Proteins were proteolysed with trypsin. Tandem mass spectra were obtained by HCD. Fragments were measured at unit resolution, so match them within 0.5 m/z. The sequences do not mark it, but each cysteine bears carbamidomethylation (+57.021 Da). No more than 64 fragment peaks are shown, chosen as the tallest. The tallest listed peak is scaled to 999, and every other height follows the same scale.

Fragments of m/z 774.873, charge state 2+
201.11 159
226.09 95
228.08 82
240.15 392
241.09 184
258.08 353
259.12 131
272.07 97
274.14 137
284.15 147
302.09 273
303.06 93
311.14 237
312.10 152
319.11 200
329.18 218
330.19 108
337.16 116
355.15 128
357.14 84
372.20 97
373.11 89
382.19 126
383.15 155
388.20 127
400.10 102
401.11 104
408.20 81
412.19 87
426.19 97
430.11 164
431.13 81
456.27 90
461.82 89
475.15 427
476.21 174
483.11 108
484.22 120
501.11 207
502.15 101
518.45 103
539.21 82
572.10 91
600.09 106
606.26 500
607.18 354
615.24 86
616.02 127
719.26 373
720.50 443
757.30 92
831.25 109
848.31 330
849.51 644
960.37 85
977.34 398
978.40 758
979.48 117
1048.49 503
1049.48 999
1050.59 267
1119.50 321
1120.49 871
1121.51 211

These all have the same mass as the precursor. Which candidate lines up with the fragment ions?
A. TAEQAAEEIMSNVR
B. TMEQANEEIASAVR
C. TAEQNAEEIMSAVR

Candidate A. Count the b and y ions that match: 13 for A, 3 for B and 5 for C.

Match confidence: 99%
Fragment ions:
y2: 274.14
y3: 388.20
y4: 475.15
y5: 606.26
y6: 719.26
y7: 848.31
y8: 977.34
y9: 1048.49
y10: 1119.50
b3: 302.09
b4: 430.11
b5: 501.11
b6: 572.10
y8-NH3: 960.37
b4-H2O: 412.19
b5-H2O: 483.11
y4 M+1: 476.21